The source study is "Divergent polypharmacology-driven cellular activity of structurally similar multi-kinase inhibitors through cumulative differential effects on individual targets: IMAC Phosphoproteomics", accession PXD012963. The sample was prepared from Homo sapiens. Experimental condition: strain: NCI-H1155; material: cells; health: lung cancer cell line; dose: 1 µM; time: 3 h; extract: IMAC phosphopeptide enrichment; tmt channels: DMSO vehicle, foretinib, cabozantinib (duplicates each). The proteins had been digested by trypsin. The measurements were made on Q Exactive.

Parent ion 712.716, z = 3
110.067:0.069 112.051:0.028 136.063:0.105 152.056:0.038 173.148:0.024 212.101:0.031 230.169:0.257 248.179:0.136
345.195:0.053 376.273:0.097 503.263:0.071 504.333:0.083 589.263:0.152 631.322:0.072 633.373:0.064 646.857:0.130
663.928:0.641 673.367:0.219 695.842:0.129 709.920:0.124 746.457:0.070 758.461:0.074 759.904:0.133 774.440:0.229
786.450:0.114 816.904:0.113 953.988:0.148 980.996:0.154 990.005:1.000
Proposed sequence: [TMT6plex]-DEDEWK[TMT6plex]ELEQK[TMT6plex]
Reliability: 0.99
Calculated mass: 2135.1355 Da; Explained intensity: 32%; Bond coverage: 8 of 10; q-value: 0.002; Neutral mass: 2135.126 Da; Residues whose order the peaks leave open: E2-D3, W5-K6
Annotation: cleaved tag at 230.169, b1 at 345.195, y1 at 376.273, y2 at 504.333, b3 at 589.263, b6++ at 631.322, y3 at 633.373, b7++ at 695.842, y7++ at 709.920, y4 at 746.457, y8++ at 774.440, b9++ at 816.904